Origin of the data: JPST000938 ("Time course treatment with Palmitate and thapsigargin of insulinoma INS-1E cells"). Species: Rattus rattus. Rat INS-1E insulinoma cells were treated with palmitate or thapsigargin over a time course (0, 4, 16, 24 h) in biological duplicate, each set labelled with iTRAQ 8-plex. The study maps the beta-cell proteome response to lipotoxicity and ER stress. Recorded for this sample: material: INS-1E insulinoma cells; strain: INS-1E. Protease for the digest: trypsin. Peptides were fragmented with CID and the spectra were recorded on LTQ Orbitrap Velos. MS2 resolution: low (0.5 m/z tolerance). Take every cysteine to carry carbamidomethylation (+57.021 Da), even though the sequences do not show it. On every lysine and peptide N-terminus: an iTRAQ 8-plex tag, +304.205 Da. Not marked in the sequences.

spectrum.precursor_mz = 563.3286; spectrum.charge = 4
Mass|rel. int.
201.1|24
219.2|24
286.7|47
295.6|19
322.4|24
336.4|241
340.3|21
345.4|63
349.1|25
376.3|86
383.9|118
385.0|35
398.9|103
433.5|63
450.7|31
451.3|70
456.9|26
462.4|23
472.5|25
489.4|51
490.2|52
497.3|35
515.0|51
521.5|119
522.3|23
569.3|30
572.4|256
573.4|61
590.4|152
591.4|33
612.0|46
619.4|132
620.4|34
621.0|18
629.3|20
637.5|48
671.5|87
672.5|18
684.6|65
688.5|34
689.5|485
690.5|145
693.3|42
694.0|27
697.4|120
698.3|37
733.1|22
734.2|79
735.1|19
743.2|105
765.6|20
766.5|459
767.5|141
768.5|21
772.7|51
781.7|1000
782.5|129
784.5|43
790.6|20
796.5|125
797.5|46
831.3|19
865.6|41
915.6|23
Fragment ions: nothing assigned
Possible peptides: unknown